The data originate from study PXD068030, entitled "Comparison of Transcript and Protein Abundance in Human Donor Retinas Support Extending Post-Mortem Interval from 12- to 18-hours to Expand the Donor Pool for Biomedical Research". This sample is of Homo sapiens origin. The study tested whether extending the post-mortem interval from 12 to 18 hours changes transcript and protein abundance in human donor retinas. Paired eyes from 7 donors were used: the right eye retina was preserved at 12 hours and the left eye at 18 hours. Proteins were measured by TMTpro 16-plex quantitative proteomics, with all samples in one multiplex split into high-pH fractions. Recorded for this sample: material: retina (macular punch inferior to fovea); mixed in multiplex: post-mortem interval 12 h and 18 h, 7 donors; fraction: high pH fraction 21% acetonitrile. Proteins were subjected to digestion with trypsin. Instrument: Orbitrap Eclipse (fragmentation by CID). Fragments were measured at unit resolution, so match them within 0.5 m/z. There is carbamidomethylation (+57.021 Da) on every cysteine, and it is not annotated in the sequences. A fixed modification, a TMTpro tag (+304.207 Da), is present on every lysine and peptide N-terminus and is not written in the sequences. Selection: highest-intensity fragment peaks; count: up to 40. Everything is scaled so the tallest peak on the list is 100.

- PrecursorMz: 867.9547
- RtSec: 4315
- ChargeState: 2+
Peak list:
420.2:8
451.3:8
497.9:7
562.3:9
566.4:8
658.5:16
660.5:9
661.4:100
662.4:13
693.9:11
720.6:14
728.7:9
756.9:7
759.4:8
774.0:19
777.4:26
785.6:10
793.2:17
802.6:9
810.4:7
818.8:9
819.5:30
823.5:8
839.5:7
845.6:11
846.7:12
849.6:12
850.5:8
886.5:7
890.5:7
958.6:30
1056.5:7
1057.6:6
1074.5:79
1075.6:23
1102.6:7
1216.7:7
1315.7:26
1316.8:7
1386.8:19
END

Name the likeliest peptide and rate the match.
1. EQVPSLGSNVACGL - 0.99

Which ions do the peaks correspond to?
y4 420.2, y8 777.4, y9 890.5, y11 1074.5, b2 562.3, b3 661.4, b5 845.6, b6 958.6, b8 1102.6, b9 1216.7, b10 1315.7, b11 1386.8, y8-H2O 759.4, y11-H2O 1056.5, b3 isotope 662.4, y11 isotope 1075.6, b10 isotope 1316.8